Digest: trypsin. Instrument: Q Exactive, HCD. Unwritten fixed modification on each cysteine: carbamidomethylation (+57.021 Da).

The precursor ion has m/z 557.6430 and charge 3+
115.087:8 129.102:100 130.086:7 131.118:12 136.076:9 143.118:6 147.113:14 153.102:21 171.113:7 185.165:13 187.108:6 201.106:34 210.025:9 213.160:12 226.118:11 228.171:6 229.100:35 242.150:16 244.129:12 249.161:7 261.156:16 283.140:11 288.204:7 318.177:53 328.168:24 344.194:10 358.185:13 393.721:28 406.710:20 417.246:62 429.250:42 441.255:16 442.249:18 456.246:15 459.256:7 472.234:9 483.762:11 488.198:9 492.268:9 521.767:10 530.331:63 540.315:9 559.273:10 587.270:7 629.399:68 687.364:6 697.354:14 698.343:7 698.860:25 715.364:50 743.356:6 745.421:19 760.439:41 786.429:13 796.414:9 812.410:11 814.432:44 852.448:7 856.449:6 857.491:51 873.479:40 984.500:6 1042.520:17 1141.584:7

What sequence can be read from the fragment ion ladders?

Precursor m/z 557.6430, charge 3+, neutral mass 1669.907 Da.

y series, read from the C-terminus, starting from water plus a proton (19.018):
y1 147.113: +128.095 = K
y2 261.156: +114.043 = N
y3 318.177: +57.021 = G
y4 417.246: +99.069 = V
y5 530.331: +113.085 = L/I
y6 629.399: +99.068 = V
y7 760.439: +131.040 = M
y8 857.491: +97.052 = P
Delta mass, final y ion to intact peptide (MH+): 813.42 = an unread stretch

b ions in order from the N-terminus, measured from a proton (1.007):
b2 228.171: +227.164 = possibly K + V
b(n) 715.364: +487.193 = an unread stretch
b(n) 814.432: +99.068 = V
b(n) 1042.520: +228.088 = possibly M + P, or N + N
b(n) 1141.584: +99.064 = V

From these steps alone: [227.164 Da][487.193 Da]VPMVLVGNK. L stands for leucine or isoleucine, which have the same mass.

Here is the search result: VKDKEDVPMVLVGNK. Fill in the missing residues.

Gap 227.164 -> VK (227.163)
Gap 487.193 -> DKED (487.191)
Whole peptide: calculated 1669.907 Da, measured 1669.907.

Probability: 0.99
Ion assignments: 129.102: y(1)-18, 130.086: y(1)-17, 147.113: y(1), 185.165: internal VL-28, 201.106: internal PM-28, 213.160: internal VL, 228.171: b(2), 229.100: internal PM, 244.129: y(2)-17, 261.156: y(2), 318.177: y(3), 328.168: internal VPM, 358.185: b(6)^2+, 417.246: y(4), 429.250: y(8)^2+, 441.255: internal PMVL, 456.246: b(8)^2+, 488.198: internal DKED, 521.767: b(9)^2+, 530.331: y(5), 629.399: y(6), 687.364: a(6), 697.354: b(6)-18, 698.343: b(6)-17, 715.364: b(6), 760.439: y(7), 786.429: y(14)^2+, 796.414: b(7)-18, 814.432: b(7), 857.491: y(8), 1042.520: b(9), 1141.584: b(10)